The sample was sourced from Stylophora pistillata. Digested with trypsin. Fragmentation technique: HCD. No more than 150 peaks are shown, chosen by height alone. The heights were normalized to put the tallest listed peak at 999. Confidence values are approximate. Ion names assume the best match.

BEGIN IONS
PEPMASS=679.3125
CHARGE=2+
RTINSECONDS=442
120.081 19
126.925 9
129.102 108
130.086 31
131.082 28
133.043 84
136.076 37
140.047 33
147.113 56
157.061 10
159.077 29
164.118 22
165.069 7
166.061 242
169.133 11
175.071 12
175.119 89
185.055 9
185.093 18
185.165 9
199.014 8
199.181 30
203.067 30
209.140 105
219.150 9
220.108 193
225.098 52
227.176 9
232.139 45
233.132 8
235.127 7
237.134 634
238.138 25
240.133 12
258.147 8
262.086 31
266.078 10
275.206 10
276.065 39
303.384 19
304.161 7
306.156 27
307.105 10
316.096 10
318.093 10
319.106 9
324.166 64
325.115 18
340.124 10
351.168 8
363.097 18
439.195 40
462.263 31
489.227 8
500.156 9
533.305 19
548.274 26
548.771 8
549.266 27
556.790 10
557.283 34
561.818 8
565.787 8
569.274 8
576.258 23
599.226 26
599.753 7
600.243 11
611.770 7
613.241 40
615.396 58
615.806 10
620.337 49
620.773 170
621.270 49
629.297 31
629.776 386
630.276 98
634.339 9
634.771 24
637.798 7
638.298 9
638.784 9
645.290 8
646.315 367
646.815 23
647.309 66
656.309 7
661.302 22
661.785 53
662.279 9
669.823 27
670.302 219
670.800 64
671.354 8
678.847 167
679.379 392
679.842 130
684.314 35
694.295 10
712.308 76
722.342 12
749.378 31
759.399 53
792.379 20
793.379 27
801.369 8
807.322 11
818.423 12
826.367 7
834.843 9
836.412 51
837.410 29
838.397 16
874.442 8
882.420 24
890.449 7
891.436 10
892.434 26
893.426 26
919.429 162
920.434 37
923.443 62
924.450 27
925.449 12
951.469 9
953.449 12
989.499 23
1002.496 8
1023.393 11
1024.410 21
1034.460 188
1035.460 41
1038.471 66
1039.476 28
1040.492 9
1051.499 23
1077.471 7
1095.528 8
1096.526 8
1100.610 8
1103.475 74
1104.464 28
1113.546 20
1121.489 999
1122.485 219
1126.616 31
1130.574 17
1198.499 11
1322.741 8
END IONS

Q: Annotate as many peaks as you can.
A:
175.119: y1
304.161: y2
549.266: y5
646.315: y6
759.399: y7
919.429: y8
1034.460: y9
1121.489: y10
629.776: y11++
237.134: b2
324.166: b3
439.195: b4
599.226: b5
712.308: b6
1103.475: y10-H2O
1104.464: y10-NH3
620.773: y11-H2O++
306.156: b3-H2O
694.295: b6-H2O
209.140: a2
684.314: a6
670.302: prec-H2O++
175.071: SD-CO internal
185.055: SD-H2O internal
203.067: SD internal
225.098: HS internal
276.065: DC[Carbamidomethyl] internal
340.124: HSD internal
363.097: SDC[Carbamidomethyl] internal
500.156: HSDC[Carbamidomethyl] internal
133.043: C(cam) immonium
238.138: b2 M+1
621.270: y11-H2O++ M+1
630.276: y11++ M+1
670.800: prec-H2O++ M+1
920.434: y8 M+1
1035.460: y9 M+1
1122.485: y10 M+1

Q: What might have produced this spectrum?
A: VHSDC[Carbamidomethyl]LPGSTER (almost certain, 99%)

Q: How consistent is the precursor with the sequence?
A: That is an error of +0.9 ppm, since the calculated m/z is 679.3119.

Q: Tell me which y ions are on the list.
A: y1, y2, y5, y6, y7, y8, y9, y10 and y11.